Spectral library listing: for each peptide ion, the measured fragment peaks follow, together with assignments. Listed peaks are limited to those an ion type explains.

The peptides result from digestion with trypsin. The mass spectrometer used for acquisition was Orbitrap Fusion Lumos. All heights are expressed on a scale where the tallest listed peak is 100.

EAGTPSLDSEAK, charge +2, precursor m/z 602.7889
mass 102.055, int 2.3, id a1
mass 129.102, int 4.0, id y1-H2O
mass 130.086, int 2.5, id y1-NH3
mass 131.081, int 15.7, id GT-CO internal
mass 141.066, int 1.8, id GT-H2O internal
mass 147.113, int 6.5, id y1
mass 157.097, int 1.2, id PS-CO internal
mass 159.076, int 6.6, id GT internal
mass 173.092, int 10.2, id a2
mass 183.076, int 11.7, id b2-H2O
mass 185.092, int 3.0, id PS internal
mass 201.087, int 6.0, id b2
mass 201.123, int 4.8, id y2-NH3
mass 218.150, int 6.2, id y2
mass 229.118, int 9.0, id LD internal
mass 240.099, int 1.6, id b3-H2O
mass 258.108, int 2.8, id b3
mass 280.164, int 1.1, id PSL-H2O internal
mass 298.176, int 1.2, id PSL internal
mass 331.160, int 1.3, id a4
mass 341.145, int 12.3, id b4-H2O
mass 347.194, int 1.5, id y3
mass 359.159, int 2.4, id b4
mass 413.203, int 7.2, id PSLD internal
mass 434.224, int 10.0, id y4
mass 465.232, int 1.3, id y9-H2O(2+)
mass 500.235, int 1.2, id PSLDS internal
mass 549.250, int 7.9, id y5
mass 629.279, int 3.1, id PSLDSE internal
mass 662.335, int 8.0, id y6
mass 749.365, int 14.7, id y7
mass 828.411, int 5.7, id y8-H2O
mass 846.418, int 100.0, id y8
mass 947.466, int 2.2, id y9
mass 986.475, int 6.3, id y10-H2O
mass 1004.485, int 10.4, id y10
Chance of being right: 0.99

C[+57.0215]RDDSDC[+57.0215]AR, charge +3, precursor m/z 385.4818
mass 133.043, int 21.0, id a1
mass 175.118, int 86.3, id y1
mass 246.156, int 72.2, id y2
mass 406.185, int 100.0, id y3
mass 415.140, int 24.0, id b3-NH3
mass 432.167, int 36.6, id b3
mass 521.213, int 69.1, id y4
mass 547.191, int 70.5, id b4
mass 616.210, int 25.3, id b5-H2O
Chance of being right: 0.99